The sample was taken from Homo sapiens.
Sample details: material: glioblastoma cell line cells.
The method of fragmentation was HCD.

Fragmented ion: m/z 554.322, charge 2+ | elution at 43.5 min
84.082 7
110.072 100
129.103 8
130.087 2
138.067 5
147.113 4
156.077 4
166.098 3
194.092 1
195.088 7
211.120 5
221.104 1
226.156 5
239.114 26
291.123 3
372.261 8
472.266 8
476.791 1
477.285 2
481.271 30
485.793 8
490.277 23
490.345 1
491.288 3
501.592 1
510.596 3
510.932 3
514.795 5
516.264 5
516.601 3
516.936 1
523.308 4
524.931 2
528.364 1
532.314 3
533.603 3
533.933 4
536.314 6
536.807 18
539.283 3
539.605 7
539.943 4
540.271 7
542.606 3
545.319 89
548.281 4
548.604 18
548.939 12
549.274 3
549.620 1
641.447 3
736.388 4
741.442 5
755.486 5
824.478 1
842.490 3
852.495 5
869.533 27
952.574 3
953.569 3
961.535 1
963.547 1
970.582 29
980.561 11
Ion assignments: 84.082 [imm(K-NH3)], 110.072 [imm(H)], 129.103 [y1-H2O], 130.087 [y1-NH3], 147.113 [y1], 211.120 [a2], 221.104 [b2-H2O], 226.156 [int(PK)], 239.114 [b2], 372.261 [y3], 472.266 [b8-H2O 2+], 476.791 [y8-H2O 2+], 477.285 [y8-NH3 2+], 481.271 [b8 2+], 485.793 [y8 2+], 528.364 [y4], 545.319 [precursor-H2O 2+], 641.447 [y5], 736.388 [b6], 755.486 [y6], 869.533 [y7], 952.574 [y8-H2O], 961.535 [b8], 970.582 [y8]
Match: HTNNLRPKK (near certain)
Intensity explained: 65%